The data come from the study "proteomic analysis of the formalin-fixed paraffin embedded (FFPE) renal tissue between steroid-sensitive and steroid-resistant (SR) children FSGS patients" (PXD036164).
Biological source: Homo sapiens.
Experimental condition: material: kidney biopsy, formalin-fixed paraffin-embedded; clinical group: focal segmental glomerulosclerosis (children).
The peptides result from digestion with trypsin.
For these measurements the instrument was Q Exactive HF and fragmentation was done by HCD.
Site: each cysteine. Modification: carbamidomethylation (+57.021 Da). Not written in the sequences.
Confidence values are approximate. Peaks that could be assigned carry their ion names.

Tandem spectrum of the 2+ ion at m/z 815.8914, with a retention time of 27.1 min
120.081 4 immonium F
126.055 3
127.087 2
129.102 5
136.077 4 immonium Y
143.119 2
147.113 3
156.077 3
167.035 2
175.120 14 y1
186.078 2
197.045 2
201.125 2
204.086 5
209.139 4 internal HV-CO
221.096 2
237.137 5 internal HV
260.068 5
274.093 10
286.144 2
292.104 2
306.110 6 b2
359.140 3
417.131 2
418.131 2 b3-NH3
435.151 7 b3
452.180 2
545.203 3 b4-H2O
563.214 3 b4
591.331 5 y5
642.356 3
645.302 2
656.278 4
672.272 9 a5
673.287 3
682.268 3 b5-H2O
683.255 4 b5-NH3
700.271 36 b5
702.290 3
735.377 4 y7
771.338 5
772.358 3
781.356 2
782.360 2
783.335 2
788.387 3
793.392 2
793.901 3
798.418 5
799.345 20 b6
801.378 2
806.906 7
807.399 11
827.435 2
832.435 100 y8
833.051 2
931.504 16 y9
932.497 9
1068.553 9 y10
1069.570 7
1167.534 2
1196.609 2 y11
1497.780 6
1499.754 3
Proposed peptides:
1. (+27.99)-YNEQHVPGSPFTAR [85%]
Modifications: formylation on the N-terminus | Theoretical neutral mass: 1629.7536 Da | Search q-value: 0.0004 | From protein: Filamin-A (FLNA, P21333) | Position in protein: 1938-1951 | Species: Homo sapiens | Stretches of unproven order: Y1-N2, G8-S9, P10-A13